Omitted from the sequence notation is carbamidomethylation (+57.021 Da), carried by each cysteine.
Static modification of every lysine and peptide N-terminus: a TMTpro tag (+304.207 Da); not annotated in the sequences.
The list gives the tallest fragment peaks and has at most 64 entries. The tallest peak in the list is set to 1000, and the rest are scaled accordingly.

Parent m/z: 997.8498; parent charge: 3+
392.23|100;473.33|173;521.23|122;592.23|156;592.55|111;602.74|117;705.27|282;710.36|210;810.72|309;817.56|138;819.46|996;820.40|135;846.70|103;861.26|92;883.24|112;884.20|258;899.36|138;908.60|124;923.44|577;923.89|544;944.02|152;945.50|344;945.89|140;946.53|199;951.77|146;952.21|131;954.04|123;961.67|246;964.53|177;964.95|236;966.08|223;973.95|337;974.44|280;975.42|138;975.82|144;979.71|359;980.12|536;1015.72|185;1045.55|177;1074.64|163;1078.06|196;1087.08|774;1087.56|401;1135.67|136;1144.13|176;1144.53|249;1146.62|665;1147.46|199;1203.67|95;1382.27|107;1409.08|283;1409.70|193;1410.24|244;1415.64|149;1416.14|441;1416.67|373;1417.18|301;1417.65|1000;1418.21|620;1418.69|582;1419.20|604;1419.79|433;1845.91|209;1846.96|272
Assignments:
m/z 945.50: y5
m/z 473.33: y5^2
m/z 1074.64: y6 +E
m/z 1203.67: y7 +E
m/z 1419.79: y9 +SE
m/z 710.36: y9^2
m/z 810.72: y11^2 +AE
m/z 1845.91: y13 +PE
m/z 923.44: y13^2
m/z 973.95: y14^2 +T
m/z 1087.08: y16^2 +PE
m/z 1144.53: y17^2 +N
m/z 392.23: b1 +S
m/z 521.23: b2 +E
m/z 592.23: b3 +A
m/z 705.27: b4 +L
m/z 819.46: b5 +N
m/z 1045.55: b7 +PE
m/z 1146.62: b8 +T
m/z 1409.08: b20^2
m/z 1078.06: y16-18^2
m/z 820.40: b5 isotope
m/z 1147.46: b8 isotope
m/z 1846.96: y13 isotope
Top candidate: SEALNPETPEAESEEEPIKQR
Confidence: confident, 99%
Could also be: none in contention
Calculated monoisotopic mass: 2990.5330 Da; Species: Streptomyces formicae

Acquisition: The biological source of the sample is Streptomyces formicae. Experimental condition: material: whole-cell biomass; medium: SFM agar; time: 5 days growth. Digestion protease: trypsin. Instrument: Orbitrap Eclipse, CID. Fragment m/z values are accurate only to about 0.5.